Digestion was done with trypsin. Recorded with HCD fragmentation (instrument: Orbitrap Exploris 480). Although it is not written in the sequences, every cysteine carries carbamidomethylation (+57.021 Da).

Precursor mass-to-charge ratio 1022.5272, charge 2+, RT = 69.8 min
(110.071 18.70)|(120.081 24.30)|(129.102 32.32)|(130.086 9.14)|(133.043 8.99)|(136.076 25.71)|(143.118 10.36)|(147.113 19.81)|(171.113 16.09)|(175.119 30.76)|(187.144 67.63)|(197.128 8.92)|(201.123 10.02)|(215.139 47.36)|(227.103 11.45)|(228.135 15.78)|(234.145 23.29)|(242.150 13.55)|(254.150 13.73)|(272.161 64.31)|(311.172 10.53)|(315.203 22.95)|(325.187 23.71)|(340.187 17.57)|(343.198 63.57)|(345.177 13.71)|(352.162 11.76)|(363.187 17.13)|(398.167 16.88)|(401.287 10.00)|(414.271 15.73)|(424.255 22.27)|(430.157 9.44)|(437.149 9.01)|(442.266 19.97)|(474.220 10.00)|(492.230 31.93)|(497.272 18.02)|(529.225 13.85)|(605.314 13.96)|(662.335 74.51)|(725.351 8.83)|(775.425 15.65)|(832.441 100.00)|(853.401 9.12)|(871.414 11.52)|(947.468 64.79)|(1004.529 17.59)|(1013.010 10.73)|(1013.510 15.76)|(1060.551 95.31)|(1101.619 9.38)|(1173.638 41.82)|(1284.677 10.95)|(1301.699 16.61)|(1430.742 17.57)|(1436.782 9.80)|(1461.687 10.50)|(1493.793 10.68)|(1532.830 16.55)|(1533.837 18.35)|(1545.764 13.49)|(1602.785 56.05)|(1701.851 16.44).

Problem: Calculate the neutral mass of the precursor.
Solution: Taking the proton mass 1.00728 off the m/z and then multiplying by 2 gives 2043.040 Da.

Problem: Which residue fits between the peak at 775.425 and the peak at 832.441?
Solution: A gap of 57.016 fits glycine (G), residue mass 57.021.

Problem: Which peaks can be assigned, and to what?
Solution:
mz,ion
832.441,y8
1060.551,y10
662.335,y6
187.144,a2
947.468,y9
272.161,b3
343.198,b4
1602.785,y15
215.139,b2
1173.638,y11
129.102,y1-H2O
492.230,y4
325.187,b4-H2O
234.145,y2
315.203,a4
424.255,b5-H2O
442.266,b5
147.113,y1
1430.742,y13
363.187,y3
1301.699,y12
1701.851,y16
171.113,internal LG
228.135,internal GAV
414.271,a5
775.425,y7
605.314,y5
254.150,b3-H2O
345.177,y3-H2O
242.150,internal QI
1545.764,y14
871.414,b9
1284.677,y12-NH3
143.118,internal LG-CO
474.220,y4-H2O
430.157,internal GDEQ
130.086,y1-NH3
853.401,b9-H2O
197.128,b2-H2O
725.351,b8-H2O

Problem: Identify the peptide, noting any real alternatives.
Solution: TLGAVGDEQILDGLGLEESK
Match confidence: almost certain
Other candidates: -

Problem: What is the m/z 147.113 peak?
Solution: Ion: y1. m/z: 147.113. Corresponds to the last residue (K), charge 1+.